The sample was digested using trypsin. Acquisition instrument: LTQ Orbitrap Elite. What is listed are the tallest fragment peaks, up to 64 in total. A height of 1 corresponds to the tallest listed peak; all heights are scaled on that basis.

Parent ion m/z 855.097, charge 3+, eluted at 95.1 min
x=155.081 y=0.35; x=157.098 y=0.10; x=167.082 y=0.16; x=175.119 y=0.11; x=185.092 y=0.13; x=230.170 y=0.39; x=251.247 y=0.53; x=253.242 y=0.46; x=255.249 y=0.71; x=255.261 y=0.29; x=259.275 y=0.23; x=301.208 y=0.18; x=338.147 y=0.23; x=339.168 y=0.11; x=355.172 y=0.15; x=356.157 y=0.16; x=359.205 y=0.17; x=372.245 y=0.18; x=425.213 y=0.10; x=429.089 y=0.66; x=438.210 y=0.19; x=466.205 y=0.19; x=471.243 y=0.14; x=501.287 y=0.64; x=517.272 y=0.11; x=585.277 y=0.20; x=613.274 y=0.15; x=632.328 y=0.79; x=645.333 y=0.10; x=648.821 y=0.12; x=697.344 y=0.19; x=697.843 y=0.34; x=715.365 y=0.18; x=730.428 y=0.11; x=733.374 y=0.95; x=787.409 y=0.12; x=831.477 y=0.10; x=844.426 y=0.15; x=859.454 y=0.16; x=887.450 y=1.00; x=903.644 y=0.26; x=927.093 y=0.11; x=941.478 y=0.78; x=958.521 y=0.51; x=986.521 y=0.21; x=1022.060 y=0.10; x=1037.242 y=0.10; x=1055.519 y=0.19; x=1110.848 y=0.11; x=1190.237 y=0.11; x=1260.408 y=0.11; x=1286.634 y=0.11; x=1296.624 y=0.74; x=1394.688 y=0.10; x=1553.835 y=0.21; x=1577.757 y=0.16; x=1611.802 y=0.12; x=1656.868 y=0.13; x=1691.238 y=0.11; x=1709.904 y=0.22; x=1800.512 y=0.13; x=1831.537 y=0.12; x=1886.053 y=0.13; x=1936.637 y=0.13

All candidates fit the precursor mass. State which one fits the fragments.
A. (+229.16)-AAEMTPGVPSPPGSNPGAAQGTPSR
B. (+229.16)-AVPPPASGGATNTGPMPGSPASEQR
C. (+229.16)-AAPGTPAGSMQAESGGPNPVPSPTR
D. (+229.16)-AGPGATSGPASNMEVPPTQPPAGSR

A; (+229.16)-AAEMTPGVPSPPGSNPGAAQGTPSR. Matched fragment ions of the b and y series: 20 for A, 2 for B, 3 for C and 2 for D.

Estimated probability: 99%
Labelled peaks: 155.081 PG internal, 157.098 GV internal, 167.082 PS-H2O internal, 175.119 y1, 185.092 PS internal, 230.170 cleaved tag, 301.208 b1, 339.168 SPPG internal, 356.157 PGSN internal, 359.205 y3, 372.245 b2, 425.213 PGAAQ internal, 471.243 y10²⁺, 501.287 b3, 517.272 y5, 632.328 b4, 645.333 y6, 648.821 y14²⁺, 697.344 y15²⁺, 715.365 b5-H2O, 733.374 b5, 787.409 y8, 844.426 y9, 859.454 a7, 887.450 b7, 941.478 y10, 958.521 a8, 986.521 b8, 1055.519 y11, 1296.624 y14, 1577.757 y17